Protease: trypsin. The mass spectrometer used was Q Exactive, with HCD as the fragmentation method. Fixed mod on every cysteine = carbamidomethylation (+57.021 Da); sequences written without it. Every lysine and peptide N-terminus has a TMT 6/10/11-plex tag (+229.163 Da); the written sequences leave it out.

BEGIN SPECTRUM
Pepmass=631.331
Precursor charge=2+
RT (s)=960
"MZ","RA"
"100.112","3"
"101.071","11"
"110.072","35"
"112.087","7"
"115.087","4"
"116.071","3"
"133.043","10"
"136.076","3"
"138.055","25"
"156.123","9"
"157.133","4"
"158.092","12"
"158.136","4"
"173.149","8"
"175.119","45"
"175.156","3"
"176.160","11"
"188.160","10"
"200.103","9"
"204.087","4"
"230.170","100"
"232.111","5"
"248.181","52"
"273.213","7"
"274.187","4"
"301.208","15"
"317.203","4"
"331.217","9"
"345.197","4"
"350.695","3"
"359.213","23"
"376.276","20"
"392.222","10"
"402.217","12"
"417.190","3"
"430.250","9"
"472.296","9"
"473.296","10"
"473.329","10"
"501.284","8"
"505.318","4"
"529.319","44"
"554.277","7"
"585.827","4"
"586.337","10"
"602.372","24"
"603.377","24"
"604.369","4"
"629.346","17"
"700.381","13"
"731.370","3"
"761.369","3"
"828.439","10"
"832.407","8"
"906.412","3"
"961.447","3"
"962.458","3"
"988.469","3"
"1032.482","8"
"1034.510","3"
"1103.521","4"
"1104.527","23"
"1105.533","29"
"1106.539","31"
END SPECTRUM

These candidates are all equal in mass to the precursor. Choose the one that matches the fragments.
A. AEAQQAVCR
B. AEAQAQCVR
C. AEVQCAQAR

Final answer: B, AEAQAQCVR. b and y ions matched to peaks: 9 for A, 12 for B and 6 for C.

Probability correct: 99%
What each peak is: {"y1": 175.12, "y2": 274.19, "y6": 761.37, "y7": 832.41, "y8": 961.45, "b1": 301.21, "b2": 430.25, "b3": 501.28, "b4": 629.35, "b5": 700.38, "b6": 828.44, "b7": 988.47, "y1-NH3": 158.09, "y3-NH3": 417.19, "a1": 273.21, "a3": 473.30, "Q immonium": 101.07, "R-NH3 immonium": 112.09, "C(cam) immonium": 133.04, "cleaved tag": 230.17, "y8 isotope": 962.46}